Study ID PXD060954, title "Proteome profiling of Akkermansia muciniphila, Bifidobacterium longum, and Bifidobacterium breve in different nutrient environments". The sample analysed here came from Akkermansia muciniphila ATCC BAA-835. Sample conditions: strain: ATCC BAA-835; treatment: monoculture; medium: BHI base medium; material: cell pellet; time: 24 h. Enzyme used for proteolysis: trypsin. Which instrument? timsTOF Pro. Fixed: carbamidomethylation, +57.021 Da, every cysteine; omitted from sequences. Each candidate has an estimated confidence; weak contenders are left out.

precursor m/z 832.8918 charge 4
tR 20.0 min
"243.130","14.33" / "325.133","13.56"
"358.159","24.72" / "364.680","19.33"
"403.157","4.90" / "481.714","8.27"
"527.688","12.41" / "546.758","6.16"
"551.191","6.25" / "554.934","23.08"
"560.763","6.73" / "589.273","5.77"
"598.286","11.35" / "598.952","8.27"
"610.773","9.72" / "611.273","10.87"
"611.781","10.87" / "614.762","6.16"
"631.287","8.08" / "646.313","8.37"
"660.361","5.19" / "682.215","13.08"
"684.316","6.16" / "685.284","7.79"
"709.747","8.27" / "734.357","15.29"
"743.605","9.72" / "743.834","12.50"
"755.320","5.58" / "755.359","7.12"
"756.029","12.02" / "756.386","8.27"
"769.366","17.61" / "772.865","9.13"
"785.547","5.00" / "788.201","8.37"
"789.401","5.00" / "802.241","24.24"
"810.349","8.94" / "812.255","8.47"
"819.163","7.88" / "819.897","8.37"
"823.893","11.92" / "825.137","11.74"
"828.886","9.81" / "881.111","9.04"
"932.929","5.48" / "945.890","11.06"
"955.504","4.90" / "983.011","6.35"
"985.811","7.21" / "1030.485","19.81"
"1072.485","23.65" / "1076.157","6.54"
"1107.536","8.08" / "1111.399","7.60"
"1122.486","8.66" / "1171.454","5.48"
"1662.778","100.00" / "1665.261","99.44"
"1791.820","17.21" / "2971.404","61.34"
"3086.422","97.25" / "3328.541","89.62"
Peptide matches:
* IEDPNDANHLTFVAEPFENGYGHTLGN(+0.98)SLR - 80%
Interpreted peaks:
"243.130","14.33" b2 / "325.133","13.56" ?
"358.159","24.72" b3 / "364.680","19.33" ?
"403.157","4.90" ? / "481.714","8.27" ?
"527.688","12.41" ? / "546.758","6.16" ?
"551.191","6.25" ? / "554.934","23.08" y15 3+
"560.763","6.73" ? / "589.273","5.77" ?
"598.286","11.35" ? / "598.952","8.27" ?
"610.773","9.72" b11 2+ / "611.273","10.87" b11 2+ M+1
"611.781","10.87" ? / "614.762","6.16" ?
"631.287","8.08" ? / "646.313","8.37" ?
"660.361","5.19" y6 / "682.215","13.08" ?
"684.316","6.16" b12 2+ / "685.284","7.79" ?
"709.747","8.27" ? / "734.357","15.29" ?
"743.605","9.72" y27 4+ / "743.834","12.50" ?
"755.320","5.58" b7 / "755.359","7.12" ?
"756.029","12.02" ? / "756.386","8.27" ?
"769.366","17.61" b14 2+ / "772.865","9.13" ?
"785.547","5.00" ? / "788.201","8.37" ?
"789.401","5.00" ? / "802.241","24.24" ?
"810.349","8.94" ? / "812.255","8.47" ?
"819.163","7.88" ? / "819.897","8.37" ?
"823.893","11.92" ? / "825.137","11.74" ?
"828.886","9.81" ? / "881.111","9.04" ?
"932.929","5.48" ? / "945.890","11.06" ?
"955.504","4.90" y9 / "983.011","6.35" ?
"985.811","7.21" ? / "1030.485","19.81" ?
"1072.485","23.65" y29 3+ / "1076.157","6.54" ?
"1107.536","8.08" ? / "1111.399","7.60" ?
"1122.486","8.66" ? / "1171.454","5.48" ?
"1662.778","100.00" y15 / "1665.261","99.44" ?
"1791.820","17.21" y16 / "2971.404","61.34" y27
"3086.422","97.25" y28 / "3328.541","89.62" prec